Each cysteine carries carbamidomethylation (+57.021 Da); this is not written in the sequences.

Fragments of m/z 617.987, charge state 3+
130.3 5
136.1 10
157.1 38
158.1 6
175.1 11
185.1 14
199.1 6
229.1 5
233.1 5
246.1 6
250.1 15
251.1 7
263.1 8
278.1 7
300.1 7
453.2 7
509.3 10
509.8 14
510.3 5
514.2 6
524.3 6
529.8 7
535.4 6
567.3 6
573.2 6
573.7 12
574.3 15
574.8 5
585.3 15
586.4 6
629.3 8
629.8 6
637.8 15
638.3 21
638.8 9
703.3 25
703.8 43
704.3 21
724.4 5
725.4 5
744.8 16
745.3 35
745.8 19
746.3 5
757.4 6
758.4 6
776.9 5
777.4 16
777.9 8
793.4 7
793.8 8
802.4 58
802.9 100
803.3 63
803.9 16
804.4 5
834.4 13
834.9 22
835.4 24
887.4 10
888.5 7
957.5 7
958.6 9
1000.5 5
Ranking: {"ALDM(+15.99)MQELYRPLVTR": "90%", "ALDMM(+15.99)QELYRPLVTR": "5%"}
Too few site-determining ions to place the modification firmly.
Mods: oxidation on M4; Formula: C80H134N22O24S2; Matched intensity: 32%; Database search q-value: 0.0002; From protein: UDP-glucose 6-dehydrogenase (Tery_2477, Q111Y8); Position in protein: 206-220; Taxon: Trichodesmium erythraeum; Precursor neutral mass: 1850.939 Da; Order not fixed by the main ion series: A1-L2, L8-R10, P11-T14
Annotated peaks under the best match:
m/z 175.1: y1 +R
m/z 585.3: y5
m/z 509.8: y8^2+ +LYR
m/z 574.3: y9^2+ +E
m/z 638.3: y10^2+ +Q
m/z 703.8: y11^2+ +M
m/z 777.4: y12^2+ +M(+15.99)
m/z 834.9: y13^2+ +D
m/z 185.1: b2 +AL
m/z 300.1: b3 +D
m/z 835.4: b7
m/z 567.3: y5-H2O
m/z 724.4: y6-NH3
m/z 887.4: y7-NH3
m/z 1000.5: y8-NH3
m/z 157.1: a2 or y1-H2O
m/z 136.1: imm. Y
m/z 586.4: y5 13C
m/z 888.5: y7-NH3 13C

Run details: Source organism: Trichodesmium erythraeum IMS101. Experimental condition: strain: IMS101. Protein cleavage by trypsin. Measurements were performed with Orbitrap Fusion as the instrument. Expect fragment mass errors of up to 0.5 m/z.